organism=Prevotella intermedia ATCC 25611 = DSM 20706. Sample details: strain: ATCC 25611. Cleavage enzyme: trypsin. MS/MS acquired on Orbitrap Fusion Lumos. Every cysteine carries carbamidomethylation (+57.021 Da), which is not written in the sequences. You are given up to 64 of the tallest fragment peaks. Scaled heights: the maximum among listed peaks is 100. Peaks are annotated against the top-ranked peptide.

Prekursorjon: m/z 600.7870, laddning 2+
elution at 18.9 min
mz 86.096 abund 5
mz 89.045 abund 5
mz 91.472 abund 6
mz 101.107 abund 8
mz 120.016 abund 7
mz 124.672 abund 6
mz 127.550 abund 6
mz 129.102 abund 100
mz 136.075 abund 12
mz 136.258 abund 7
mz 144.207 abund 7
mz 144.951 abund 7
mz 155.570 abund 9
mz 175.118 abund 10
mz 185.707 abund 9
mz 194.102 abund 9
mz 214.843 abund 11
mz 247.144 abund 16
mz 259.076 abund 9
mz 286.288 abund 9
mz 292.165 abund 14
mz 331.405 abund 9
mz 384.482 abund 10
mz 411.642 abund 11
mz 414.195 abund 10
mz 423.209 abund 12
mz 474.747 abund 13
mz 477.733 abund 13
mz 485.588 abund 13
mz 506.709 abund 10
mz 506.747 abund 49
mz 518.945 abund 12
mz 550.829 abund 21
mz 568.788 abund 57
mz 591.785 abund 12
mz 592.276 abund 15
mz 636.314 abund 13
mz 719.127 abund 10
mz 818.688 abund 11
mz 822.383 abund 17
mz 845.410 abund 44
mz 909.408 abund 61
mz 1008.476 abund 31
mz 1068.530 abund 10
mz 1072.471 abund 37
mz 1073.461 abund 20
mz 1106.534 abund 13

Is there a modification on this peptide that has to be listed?
Yes, the peptide is modified: oxidation on M6.

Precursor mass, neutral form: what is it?
The m/z less the proton mass (1.00728), all multiplied by 2, is 1199.559 Da.

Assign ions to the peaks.
m/z 175.118: y1 +R
m/z 636.314: y5
m/z 822.383: y7 +AD
m/z 909.408: y8 +S
m/z 1072.471: y9 +Y
m/z 292.165: b2 +KY
m/z 845.410: y8-CH4SO
m/z 1008.476: y9-CH4SO
m/z 101.107: a1
m/z 568.788: parent-CH4SO^2
m/z 591.785: parent-H2O^2
m/z 592.276: parent-NH3^2
m/z 136.075: imm. Y

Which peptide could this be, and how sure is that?
KYSADM[Oxidation]NVTR
Estimated confidence: 99%
Alternatives: none in contention

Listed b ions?
b2.